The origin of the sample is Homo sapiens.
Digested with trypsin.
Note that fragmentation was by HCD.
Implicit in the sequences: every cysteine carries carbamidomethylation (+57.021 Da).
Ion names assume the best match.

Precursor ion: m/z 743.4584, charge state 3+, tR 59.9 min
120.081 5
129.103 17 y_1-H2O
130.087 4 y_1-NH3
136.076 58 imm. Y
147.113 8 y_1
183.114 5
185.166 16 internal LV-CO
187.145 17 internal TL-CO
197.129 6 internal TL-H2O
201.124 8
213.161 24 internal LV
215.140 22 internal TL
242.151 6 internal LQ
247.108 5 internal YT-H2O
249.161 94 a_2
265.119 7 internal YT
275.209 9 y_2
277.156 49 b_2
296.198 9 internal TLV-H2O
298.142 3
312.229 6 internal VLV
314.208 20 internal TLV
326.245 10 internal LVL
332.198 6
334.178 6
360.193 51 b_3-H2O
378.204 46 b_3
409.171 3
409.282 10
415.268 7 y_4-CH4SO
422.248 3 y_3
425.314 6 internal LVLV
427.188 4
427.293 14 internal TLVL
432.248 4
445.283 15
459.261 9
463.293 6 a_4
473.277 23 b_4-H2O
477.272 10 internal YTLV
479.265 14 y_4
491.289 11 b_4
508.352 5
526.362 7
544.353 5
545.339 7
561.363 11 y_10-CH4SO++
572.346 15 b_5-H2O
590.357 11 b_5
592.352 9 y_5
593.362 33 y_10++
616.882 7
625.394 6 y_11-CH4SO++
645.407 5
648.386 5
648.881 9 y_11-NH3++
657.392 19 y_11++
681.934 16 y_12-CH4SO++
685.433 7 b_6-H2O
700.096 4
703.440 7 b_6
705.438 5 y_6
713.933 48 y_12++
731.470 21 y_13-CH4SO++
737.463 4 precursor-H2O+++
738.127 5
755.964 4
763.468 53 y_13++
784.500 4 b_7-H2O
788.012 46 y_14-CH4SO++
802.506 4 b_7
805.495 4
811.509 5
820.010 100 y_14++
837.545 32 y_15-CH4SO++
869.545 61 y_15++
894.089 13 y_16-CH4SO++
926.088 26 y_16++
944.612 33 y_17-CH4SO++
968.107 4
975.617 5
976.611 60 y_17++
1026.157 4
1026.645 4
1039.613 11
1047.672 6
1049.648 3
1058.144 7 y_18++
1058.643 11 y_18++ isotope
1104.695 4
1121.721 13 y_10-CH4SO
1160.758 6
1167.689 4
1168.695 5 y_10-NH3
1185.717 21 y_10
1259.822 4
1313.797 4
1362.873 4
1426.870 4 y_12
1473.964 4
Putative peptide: LYTLVLVLQPQRVLLGM(+15.99)KK
Reliability: 99%
Also possible: none found
Mods: oxidation on M17; Calculated monoisotopic mass: 2227.3490 Da; Precursor error: +2.0 ppm; Explained intensity: 86%; Bond coverage: 15 of 18; Protein match: Oxidized purine nucleoside triphosphate hydrolase (NUDT1, P36639); Protein's organism: Homo sapiens